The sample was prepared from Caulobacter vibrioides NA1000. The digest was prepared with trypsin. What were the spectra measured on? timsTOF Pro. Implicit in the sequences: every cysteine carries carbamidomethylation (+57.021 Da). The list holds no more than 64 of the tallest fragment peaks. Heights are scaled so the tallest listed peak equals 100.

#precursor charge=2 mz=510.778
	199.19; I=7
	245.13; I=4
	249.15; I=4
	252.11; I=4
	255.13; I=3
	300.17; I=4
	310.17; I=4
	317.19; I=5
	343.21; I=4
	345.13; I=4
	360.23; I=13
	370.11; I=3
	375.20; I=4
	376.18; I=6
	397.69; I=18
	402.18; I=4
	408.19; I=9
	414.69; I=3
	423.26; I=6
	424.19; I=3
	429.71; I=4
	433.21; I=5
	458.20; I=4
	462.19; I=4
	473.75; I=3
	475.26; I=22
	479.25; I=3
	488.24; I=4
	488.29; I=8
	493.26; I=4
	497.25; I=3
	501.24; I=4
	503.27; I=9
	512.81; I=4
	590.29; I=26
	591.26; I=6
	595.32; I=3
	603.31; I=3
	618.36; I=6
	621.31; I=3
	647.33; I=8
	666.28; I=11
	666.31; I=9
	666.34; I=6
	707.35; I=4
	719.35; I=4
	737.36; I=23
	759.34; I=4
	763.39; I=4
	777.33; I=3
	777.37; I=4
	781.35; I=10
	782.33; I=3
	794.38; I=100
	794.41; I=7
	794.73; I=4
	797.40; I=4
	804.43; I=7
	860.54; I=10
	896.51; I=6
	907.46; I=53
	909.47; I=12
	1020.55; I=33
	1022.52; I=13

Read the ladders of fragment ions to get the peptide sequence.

For precursor m/z 510.778 and charge 2+: neutral mass 1019.541 Da.

y ladder as read from the C-terminus, with water plus a proton (19.018) as the base:
y? 360.23: +341.21 = a gap that this step does not resolve
y? 475.26: +115.03 = D
y? 590.29: +115.03 = D
y? 737.36: +147.07 = F
y? 794.38: +57.02 = G
y? 907.46: +113.08 = L/I
Step from the last y ion to MH+: 113.09 = L/I

Together the steps give LLGFDD[341.21 Da], with each open stretch written as its mass. L stands for leucine or isoleucine, which have the same mass.

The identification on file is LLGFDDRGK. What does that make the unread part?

341.21 Da is RGK, whose residues add up to 341.218.
Total: 1019.540 Da calculated, 1019.541 Da from the precursor.

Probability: 0.99
Fragment assignments: {"343.21": "y3-NH3", "360.23": "y3", "397.69": "y7++", "433.21": "int LGFD", "475.26": "y4", "590.29": "y5", "719.35": "y6-H2O", "737.36": "y6", "794.38": "y7", "907.46": "y8", "1020.55": "precursor"}